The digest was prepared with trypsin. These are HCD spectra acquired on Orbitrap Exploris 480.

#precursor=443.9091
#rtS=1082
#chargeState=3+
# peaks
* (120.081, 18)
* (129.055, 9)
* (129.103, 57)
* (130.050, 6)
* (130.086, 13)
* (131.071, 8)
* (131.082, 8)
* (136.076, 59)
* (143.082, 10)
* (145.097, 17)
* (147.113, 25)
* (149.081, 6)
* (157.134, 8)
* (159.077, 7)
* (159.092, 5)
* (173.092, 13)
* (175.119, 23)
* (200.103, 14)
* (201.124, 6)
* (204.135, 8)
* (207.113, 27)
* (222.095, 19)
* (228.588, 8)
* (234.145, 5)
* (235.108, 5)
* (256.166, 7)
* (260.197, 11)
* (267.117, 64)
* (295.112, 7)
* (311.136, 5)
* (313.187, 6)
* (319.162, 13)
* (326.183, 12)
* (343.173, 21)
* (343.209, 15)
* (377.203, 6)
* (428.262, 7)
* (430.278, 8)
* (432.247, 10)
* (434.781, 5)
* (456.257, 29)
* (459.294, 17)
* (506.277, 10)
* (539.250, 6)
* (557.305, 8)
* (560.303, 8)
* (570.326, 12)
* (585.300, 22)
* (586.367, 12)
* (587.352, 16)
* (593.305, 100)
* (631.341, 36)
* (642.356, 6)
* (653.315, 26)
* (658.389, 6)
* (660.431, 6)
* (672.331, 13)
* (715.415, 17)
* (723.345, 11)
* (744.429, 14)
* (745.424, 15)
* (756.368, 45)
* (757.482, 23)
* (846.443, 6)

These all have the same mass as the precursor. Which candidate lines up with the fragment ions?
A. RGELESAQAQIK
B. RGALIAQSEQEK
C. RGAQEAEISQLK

Option A, RGELESAQAQIK. Matches (b and y ions) = 10 for A, 1 for B and 3 for C.

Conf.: almost certain
Annotated peaks: 147.113 [y1], 260.197 [y2], 459.294 [y4], 587.352 [y5], 658.389 [y6], 745.424 [y7], 343.173 [b3], 456.257 [b4], 585.300 [b5], 672.331 [b6], 129.103 [y1-H2O], 130.086 [y1-NH3], 570.326 [y5-NH3], 428.262 [a4], 557.305 [a5]
Apparently also in the isolation window: MYSYPAR/2 at m/z 444.21, with 175.119 [y1], 295.112 [b2], 343.209 [y3], 506.277 [y4], 593.305 [y5], 756.368 [y6]